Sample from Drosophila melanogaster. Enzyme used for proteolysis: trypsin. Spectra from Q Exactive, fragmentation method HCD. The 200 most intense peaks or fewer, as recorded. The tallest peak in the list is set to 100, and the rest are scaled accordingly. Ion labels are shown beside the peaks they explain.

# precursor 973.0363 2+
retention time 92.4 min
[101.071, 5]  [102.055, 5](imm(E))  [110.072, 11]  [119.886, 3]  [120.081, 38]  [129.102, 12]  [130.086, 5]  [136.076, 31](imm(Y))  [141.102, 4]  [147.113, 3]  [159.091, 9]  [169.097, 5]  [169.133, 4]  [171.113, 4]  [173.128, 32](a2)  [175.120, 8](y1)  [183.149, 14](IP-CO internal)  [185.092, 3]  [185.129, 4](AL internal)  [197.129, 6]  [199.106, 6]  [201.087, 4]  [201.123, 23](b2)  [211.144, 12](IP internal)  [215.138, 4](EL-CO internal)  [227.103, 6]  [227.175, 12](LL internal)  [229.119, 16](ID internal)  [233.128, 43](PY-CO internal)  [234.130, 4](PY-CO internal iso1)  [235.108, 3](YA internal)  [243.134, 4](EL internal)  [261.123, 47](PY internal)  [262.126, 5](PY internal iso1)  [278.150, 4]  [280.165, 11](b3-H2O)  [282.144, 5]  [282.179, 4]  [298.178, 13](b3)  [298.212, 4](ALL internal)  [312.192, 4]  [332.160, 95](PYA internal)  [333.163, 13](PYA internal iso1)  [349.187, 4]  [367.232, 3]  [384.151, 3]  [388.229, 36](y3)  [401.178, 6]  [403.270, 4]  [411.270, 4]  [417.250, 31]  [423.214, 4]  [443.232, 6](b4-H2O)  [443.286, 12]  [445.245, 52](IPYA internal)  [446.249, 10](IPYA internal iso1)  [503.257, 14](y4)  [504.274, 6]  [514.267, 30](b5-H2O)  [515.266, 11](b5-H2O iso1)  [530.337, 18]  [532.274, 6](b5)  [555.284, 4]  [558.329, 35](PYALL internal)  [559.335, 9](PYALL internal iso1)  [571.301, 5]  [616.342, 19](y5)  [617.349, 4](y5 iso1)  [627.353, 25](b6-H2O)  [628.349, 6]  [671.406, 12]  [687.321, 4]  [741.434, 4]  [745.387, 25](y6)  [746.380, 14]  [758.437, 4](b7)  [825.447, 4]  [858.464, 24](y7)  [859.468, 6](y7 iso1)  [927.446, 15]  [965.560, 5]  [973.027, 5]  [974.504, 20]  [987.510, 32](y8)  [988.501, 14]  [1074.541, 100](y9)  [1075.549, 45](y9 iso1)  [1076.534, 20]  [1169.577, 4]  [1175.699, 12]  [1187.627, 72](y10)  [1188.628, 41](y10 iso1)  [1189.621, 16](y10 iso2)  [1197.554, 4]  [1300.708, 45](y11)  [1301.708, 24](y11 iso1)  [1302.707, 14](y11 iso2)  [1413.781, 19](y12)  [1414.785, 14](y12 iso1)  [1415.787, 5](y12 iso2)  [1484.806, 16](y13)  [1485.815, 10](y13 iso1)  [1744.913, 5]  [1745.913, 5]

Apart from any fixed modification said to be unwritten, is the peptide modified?
No, none to report.

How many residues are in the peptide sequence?
Residues: 17.

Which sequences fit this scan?
SIPYALLLSELEIDNVR 0.99

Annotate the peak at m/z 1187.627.
What appears at m/z 1187.627 is y10, namely the last 10 residues (LSELEIDNVR), charge 1+.

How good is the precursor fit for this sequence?
The mass error is +0.6 ppm, as the calculated m/z is 973.0357.

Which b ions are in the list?
b2, b3, b5 and b7.

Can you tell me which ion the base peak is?
Peak m/z 1074.541 -> y9: the last 9 residues (SELEIDNVR), charge 1+.